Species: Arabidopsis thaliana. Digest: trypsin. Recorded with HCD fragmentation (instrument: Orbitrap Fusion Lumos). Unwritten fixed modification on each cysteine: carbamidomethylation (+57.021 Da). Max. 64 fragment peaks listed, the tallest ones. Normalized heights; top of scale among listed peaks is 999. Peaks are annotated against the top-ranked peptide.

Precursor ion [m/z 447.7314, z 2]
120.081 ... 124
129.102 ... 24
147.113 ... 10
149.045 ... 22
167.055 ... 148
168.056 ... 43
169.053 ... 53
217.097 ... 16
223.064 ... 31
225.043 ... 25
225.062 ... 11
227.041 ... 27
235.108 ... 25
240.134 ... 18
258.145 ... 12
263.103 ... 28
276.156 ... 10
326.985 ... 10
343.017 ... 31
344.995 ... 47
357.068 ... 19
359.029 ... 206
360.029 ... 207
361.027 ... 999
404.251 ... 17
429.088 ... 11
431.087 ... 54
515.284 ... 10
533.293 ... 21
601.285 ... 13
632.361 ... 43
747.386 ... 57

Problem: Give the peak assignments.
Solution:
147.113	y1+
276.156	y2+
404.251	y3+
533.293	y4+
632.361	y5+
747.386	y6+
263.103	b2+
129.102	y1-H2O+
258.145	y2-H2O+
515.284	y4-H2O+
235.108	a2+
120.081	immonium F

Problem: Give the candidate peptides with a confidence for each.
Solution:
1) FDVEKEK 0.99

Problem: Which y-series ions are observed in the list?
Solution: y1, y2, y3, y4, y5 and y6.

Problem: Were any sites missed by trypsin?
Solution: 1, located after K5.